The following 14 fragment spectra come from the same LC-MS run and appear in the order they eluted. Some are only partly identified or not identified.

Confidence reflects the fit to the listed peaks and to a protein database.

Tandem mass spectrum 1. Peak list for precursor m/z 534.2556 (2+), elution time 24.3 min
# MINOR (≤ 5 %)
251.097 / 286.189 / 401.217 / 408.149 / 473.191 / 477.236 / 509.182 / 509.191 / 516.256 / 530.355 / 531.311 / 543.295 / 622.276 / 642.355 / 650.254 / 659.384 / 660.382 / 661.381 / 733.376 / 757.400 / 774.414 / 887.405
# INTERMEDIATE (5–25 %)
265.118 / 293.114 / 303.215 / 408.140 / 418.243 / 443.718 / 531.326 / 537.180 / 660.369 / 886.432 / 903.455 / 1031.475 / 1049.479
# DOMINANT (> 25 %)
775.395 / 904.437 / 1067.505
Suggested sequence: YEDEIS[+27.9949]KR
Est. probability: 65%
Other candidates: YEDEISK[+27.9949]R, probability 25%
The fragments leave the site open.
Interpreted peaks for the first candidate:
- 265.118: a2
- 286.189: y2-NH3
- 293.114: b2
- 303.215: y2
- 401.217: y3-NH3
- 408.140: b3
- 418.243: y3
- 443.718: y7-H2O^2
- 473.191: DEIS[+27.9949] internal
- 509.191: a4
- 531.326: y4
- 537.180: b4
- 642.355: y5-H2O
- 660.369: y5
- 775.395: y6
- 886.432: y7-H2O
- 887.405: y7-NH3
- 904.437: y7
- 1067.505: p

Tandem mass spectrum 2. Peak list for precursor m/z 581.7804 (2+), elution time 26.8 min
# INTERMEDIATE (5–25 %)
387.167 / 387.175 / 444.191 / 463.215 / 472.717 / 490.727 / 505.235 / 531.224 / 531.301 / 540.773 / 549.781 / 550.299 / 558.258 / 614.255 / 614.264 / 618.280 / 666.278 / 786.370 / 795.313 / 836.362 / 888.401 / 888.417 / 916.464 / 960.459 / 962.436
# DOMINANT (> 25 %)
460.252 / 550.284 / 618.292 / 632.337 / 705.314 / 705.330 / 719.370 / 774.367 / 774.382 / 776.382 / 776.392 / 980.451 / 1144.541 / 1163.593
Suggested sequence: [+27.9949]-AVGMGSTAPTSR
Est. probability: 40%
Other candidates: none close
Interpreted peaks:
- 387.167: b4
- 444.191: b5
- 460.252: y4
- 531.224: b6
- 614.264: b7-H2O
- 632.337: y6
- 719.370: y7
- 776.392: y8

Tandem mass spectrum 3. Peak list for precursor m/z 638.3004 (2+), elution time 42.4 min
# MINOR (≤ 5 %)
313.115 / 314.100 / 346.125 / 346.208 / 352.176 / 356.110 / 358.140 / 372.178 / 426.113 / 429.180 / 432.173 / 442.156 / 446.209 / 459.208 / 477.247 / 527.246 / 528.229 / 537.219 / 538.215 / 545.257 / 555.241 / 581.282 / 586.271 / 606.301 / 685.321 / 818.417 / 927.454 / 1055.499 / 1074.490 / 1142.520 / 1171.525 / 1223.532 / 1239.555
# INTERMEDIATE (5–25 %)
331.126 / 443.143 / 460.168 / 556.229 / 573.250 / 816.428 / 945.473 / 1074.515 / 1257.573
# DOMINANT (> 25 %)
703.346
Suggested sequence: NSEELPEMAQK
Est. probability: 99%
Other candidates: none close
Formula: C52H86N14O21S; Backbone bonds with an ion: 7 of 10; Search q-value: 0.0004; Termini: one end was not made by the enzyme
Interpreted peaks:
- 313.115: b3-H2O
- 314.100: b3-NH3
- 331.126: b3
- 346.125: SEE internal
- 346.208: y3
- 352.176: y6^2
- 372.178: EEL internal
- 429.180: PEMA internal
- 432.173: a4
- 442.156: b4-H2O
- 443.143: b4-NH3
- 459.208: SEEL internal
- 460.168: b4
- 477.247: y4
- 545.257: a5
- 555.241: b5-H2O
- 556.229: b5-NH3
- 573.250: b5
- 581.282: y10^2
- 703.346: y6
- 816.428: y7
- 927.454: y8-H2O
- 945.473: y8
- 1074.515: y9

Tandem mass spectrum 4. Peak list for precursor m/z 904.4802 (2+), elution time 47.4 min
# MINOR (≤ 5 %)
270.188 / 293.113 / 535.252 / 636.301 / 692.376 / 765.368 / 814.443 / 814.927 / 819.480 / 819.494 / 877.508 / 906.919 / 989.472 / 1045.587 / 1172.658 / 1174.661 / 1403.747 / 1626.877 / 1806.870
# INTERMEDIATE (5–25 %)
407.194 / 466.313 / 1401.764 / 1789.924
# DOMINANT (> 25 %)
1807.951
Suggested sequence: LRPVPGAQGPAQTQPQY
Est. probability: 90%
Other candidates: none close
Formula: C80H126N24O24; Backbone bonds with an ion: 6 of 16; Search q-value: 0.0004; Termini: one end was not made by the enzyme
Interpreted peaks:
- 293.113: y2-NH3
- 407.194: y3
- 466.313: b4
- 535.252: y4
- 636.301: y5
- 692.376: b14-H2O^2
- 819.480: b8
- 989.472: y9
- 1172.658: b12
- 1401.764: b14
- 1626.877: b16
- 1807.951: p

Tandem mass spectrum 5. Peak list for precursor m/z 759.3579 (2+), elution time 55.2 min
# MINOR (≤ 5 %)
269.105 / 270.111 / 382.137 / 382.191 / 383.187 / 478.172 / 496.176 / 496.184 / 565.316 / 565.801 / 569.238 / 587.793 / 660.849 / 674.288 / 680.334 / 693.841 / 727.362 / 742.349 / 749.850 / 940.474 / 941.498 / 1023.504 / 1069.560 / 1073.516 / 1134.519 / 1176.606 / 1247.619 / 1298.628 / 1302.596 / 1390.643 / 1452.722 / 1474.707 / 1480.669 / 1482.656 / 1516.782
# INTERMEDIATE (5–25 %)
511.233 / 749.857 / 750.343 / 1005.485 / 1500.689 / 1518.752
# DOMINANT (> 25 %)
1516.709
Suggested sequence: unidentified

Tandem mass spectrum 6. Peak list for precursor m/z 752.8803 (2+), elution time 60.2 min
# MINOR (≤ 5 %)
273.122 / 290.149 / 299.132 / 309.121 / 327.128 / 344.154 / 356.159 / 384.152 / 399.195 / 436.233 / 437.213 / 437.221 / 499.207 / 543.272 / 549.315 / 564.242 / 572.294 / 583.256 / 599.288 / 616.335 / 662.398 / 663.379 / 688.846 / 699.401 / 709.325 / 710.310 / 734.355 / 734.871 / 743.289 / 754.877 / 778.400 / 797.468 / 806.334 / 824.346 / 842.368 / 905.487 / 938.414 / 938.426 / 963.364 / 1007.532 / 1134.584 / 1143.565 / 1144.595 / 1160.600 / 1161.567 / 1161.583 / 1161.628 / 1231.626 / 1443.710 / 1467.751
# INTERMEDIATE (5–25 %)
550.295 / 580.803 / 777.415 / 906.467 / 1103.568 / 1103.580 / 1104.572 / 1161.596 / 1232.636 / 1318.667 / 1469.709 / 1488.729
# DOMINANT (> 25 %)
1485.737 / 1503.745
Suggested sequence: QGSAGPTQDILFS[+27.9949]R
Est. probability: 85%
Other candidates: none close
Formula: C64H101N19O23; Backbone bonds with an ion: 11 of 13; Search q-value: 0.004
Interpreted peaks:
- 273.122: b3
- 290.149: y2
- 327.128: b4-NH3
- 344.154: b4
- 384.152: b5-NH3
- 437.213: y3
- 550.295: y4
- 572.294: y10-H2O^2
- 599.288: b7
- 663.379: y5
- 688.846: y13^2
- 709.325: b8-H2O
- 710.310: b8-NH3
- 778.400: y6
- 824.346: b9-H2O
- 842.368: b9
- 906.467: y7
- 938.426: b10-NH3
- 1007.532: y8
- 1104.572: y9
- 1143.565: y10-H2O
- 1161.596: y10
- 1232.636: y11

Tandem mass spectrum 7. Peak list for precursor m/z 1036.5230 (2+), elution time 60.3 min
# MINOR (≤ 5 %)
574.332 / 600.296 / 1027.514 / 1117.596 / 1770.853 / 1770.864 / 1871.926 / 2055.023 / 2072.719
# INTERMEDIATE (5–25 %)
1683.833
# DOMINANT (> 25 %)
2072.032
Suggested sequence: SLTSPNPEEQGTSGITNALR
Est. probability: 90%
Other candidates: none close
Formula: C85H142N26O34; Backbone bonds with an ion: 6 of 19; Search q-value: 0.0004; Termini: one end was not made by the enzyme
Interpreted peaks:
- 574.332: y5
- 600.296: b6
- 1027.514: p-H2O^2
- 1117.596: y11
- 1683.833: y16
- 1770.864: y17
- 1871.926: y18
- 2072.032: p

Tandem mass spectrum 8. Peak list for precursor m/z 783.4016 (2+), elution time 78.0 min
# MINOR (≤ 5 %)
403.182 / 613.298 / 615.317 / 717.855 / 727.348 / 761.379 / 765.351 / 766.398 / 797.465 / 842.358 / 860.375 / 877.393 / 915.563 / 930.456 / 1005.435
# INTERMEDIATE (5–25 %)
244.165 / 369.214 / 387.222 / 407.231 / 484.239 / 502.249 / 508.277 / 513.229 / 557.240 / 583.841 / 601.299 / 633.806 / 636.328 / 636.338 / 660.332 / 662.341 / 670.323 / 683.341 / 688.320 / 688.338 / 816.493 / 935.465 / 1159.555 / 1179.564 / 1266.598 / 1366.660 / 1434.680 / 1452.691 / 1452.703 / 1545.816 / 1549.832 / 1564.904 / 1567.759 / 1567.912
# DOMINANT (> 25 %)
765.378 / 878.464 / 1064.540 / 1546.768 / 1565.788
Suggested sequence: ISVSDWIEQTYPK
Est. probability: 99%
Other candidates: none close
Formula: C72H108N16O23; Backbone bonds with an ion: 11 of 12; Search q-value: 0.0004; Termini: one end was not made by the enzyme
Interpreted peaks:
- 244.165: y2
- 369.214: b4-H2O
- 387.222: b4
- 407.231: y3
- 484.239: b5-H2O
- 502.249: b5
- 508.277: y4
- 633.806: y10^2
- 636.338: y5
- 660.332: a6
- 670.323: b6-H2O
- 683.341: y11^2
- 688.338: b6
- 717.855: y12-H2O^2
- 765.378: y6
- 878.464: y7
- 930.456: b8
- 1064.540: y8
- 1159.555: b10
- 1179.564: y9
- 1266.598: y10
- 1434.680: y12-H2O
- 1452.703: y12
- 1565.788: p

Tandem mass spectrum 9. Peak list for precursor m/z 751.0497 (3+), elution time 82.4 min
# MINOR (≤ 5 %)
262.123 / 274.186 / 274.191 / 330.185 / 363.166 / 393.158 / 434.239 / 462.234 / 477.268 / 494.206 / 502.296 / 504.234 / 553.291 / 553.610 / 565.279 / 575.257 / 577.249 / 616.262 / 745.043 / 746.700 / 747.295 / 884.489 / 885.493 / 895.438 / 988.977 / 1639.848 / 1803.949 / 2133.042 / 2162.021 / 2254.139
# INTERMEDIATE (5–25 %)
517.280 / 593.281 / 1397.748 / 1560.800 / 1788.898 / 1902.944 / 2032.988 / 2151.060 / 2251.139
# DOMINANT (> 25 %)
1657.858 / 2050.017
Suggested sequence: VTFNMPYGPEVIREDLDVR as its M+1 isotope
Est. probability: 99%
Other candidates: none close
Formula: C100H156N26O31S; Backbone bonds with an ion: 9 of 18; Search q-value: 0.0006
Interpreted peaks:
- 274.186: y2
- 330.185: b3-H2O
- 363.166: TFN internal
- 393.158: FNM internal
- 434.239: a4
- 462.234: b4
- 494.206: TFNM internal
- 502.296: y4
- 565.279: a5
- 575.257: b5-H2O
- 593.281: b5
- 745.043: p-NH3^3
- 988.977: b17^2
- 1397.748: y12
- 1560.800: y13
- 1639.848: y14-H2O
- 1657.858: y14
- 1788.898: y15
- 1902.944: y16
- 2032.988: y17-NH3
- 2050.017: y17
- 2133.042: y18-H2O
- 2151.060: y18

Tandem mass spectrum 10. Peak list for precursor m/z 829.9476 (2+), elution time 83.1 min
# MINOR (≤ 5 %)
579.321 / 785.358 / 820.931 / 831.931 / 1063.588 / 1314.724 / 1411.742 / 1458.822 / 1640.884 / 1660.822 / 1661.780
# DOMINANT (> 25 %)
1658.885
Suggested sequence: GMRPLN[+0.9840]DIITDLATK
Est. probability: 55%
Other candidates: none close
Interpreted peaks:
- 785.358: b7
- 820.931: p-H2O^2
- 1314.724: y12
- 1411.742: b13
- 1658.885: p

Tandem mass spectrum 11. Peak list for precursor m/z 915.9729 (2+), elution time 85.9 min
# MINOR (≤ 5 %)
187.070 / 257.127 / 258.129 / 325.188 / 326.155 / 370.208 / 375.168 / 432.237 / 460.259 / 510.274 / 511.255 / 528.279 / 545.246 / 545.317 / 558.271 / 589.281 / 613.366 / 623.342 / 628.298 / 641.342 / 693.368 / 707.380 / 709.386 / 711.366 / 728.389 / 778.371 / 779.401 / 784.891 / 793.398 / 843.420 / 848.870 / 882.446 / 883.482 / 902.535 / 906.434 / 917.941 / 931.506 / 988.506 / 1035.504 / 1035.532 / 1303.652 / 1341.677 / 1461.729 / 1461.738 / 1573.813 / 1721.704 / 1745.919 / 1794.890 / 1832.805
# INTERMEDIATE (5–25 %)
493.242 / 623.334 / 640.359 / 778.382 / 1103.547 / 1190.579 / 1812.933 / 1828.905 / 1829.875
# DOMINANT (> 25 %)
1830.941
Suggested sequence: QGALSALSN[+0.9840]GGLSELWAR
Est. probability: 99%
Other candidates: none close
Formula: C79H127N23O27; Backbone bonds with an ion: 9 of 17; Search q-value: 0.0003
Interpreted peaks:
- 257.127: b3
- 370.208: b4
- 432.237: y3
- 510.274: b6-H2O
- 511.255: b6-NH3
- 528.279: b6
- 545.317: y4
- 623.342: b7-H2O
- 711.366: b8-NH3
- 728.389: b8
- 779.401: y15-NH3^2
- 843.420: b9
- 882.446: b10-H2O
- 931.506: y8
- 988.506: y9
- 1103.547: y10
- 1190.579: y11
- 1303.652: y12
- 1461.729: y14
- 1830.941: p

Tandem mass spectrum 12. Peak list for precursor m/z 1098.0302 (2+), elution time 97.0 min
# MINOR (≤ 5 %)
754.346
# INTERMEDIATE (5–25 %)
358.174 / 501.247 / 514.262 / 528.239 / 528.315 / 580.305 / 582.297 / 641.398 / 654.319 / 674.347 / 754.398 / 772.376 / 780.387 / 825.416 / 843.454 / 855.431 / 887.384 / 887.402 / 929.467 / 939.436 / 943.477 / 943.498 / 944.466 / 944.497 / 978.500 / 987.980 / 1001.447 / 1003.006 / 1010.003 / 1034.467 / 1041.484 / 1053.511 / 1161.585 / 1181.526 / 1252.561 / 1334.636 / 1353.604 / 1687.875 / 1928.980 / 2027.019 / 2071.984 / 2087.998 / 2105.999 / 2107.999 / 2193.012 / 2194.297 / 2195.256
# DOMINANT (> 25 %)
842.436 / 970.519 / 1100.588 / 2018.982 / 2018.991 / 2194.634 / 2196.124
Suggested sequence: VNAQDMLDFFATPAAGQTQVA
Est. probability: 90%
Other candidates: none close
Formula: C96H147N25O32S; Backbone bonds with an ion: 9 of 20; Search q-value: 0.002; Termini: one end was not made by the enzyme
Interpreted peaks:
- 358.174: QTQ internal
- 528.239: b5
- 674.347: y7
- 754.346: b7-H2O
- 772.376: b7
- 825.416: y9-NH3
- 842.436: y9
- 887.384: b8
- 943.477: y10
- 1034.467: b9
- 1161.585: y12
- 1181.526: b10
- 1252.561: b11
- 1353.604: b12
- 2087.998: b20-H2O
- 2105.999: b20

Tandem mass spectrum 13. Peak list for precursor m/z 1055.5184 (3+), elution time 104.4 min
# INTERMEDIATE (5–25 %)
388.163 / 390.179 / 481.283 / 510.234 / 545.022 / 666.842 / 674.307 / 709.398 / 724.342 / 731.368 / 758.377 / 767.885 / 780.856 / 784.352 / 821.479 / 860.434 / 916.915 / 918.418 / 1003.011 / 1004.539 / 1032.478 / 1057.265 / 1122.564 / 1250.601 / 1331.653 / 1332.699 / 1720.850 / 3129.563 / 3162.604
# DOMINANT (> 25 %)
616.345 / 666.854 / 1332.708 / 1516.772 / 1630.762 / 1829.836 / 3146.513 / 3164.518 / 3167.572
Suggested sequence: FGNAIIDDWEGQVNAW[+15.9949]PLDEGLIDYVAK
Est. probability: 40%
Other candidates: none close
Interpreted peaks:
- 388.163: NAW[+15.9949] internal
- 390.179: b4
- 616.345: b6
- 666.854: y12^2
- 731.368: b7
- 767.885: y13^2
- 821.479: y7
- 860.434: y15^2
- 1032.478: b9
- 1122.564: y10
- 1331.653: y23^2
- 1332.708: y12
- 1516.772: y13-H2O
- 1630.762: b15
- 3164.518: p

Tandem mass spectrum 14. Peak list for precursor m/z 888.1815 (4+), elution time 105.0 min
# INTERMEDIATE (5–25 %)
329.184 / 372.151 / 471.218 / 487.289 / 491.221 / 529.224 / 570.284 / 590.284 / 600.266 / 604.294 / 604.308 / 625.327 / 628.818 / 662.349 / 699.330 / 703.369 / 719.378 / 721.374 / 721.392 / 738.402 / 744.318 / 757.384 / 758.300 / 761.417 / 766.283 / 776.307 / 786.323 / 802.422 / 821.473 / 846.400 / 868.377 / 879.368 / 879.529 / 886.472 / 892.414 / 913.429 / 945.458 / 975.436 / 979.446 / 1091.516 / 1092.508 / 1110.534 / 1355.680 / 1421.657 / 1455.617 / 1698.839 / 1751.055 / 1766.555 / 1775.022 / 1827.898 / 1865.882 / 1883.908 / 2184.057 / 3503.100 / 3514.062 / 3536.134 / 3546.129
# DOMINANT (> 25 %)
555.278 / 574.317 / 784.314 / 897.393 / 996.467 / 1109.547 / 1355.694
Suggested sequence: NQEPEDALVLFVEDVNAAVDGSTDGGSVFSQLVQ
Est. probability: 90%
Other candidates: none close
Formula: C153H237N39O58; Backbone bonds with an ion: 11 of 33; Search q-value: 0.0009; Termini: one end was not made by the enzyme
Interpreted peaks:
- 329.184: SQL internal
- 372.151: b3
- 487.289: y4
- 574.317: y5
- 703.369: y6-H2O
- 721.392: y6
- 784.314: b7
- 897.393: b8
- 979.446: b9-NH3
- 996.467: b9
- 1092.508: b10-NH3
- 1109.547: b10
- 1355.680: b12
- 1698.839: b15
- 1865.882: b17-H2O
- 1883.908: b17

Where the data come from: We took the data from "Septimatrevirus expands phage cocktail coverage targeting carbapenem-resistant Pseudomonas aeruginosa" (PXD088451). Digested with trypsin. Analysis was carried out on timsTOF HT.